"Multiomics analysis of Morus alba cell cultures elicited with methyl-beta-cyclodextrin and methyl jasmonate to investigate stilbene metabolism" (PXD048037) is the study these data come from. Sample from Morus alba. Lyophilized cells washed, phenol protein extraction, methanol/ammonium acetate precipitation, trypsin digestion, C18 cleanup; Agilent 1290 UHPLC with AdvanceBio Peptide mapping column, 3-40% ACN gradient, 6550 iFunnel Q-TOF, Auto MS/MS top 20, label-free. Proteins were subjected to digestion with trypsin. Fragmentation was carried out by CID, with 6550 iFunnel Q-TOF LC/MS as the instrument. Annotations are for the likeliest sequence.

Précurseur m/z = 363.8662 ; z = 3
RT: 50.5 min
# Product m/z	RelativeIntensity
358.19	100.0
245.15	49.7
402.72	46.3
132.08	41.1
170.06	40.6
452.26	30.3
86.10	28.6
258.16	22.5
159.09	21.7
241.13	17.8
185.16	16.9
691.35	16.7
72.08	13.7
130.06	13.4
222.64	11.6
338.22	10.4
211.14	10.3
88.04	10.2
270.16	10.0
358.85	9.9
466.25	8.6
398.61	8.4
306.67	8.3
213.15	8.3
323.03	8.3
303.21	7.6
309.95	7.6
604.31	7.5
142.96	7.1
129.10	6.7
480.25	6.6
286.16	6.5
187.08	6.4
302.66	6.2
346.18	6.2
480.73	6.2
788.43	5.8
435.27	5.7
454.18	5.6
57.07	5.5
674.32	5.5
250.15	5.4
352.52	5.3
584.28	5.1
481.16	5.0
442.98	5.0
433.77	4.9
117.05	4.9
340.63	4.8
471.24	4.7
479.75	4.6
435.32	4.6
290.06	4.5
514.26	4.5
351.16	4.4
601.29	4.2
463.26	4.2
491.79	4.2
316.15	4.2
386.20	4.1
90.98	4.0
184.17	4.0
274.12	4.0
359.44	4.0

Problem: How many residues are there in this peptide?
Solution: 8 residues long.

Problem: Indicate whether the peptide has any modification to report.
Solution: None to report.

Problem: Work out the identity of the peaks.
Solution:
303.21,y2
245.15,y3(2+)
604.31,y4
302.66,y4(2+)
691.35,y5
346.18,y5(2+)
402.72,y6(2+)
452.26,y7(2+)
286.16,b2
601.29,b5
674.32,y5-NH3
258.16,a2
358.19,prec-NH3(3+)
72.08,imm V
86.10,imm L/I
159.09,imm W

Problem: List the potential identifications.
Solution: WVLSDWKR
Chance of being right: 99%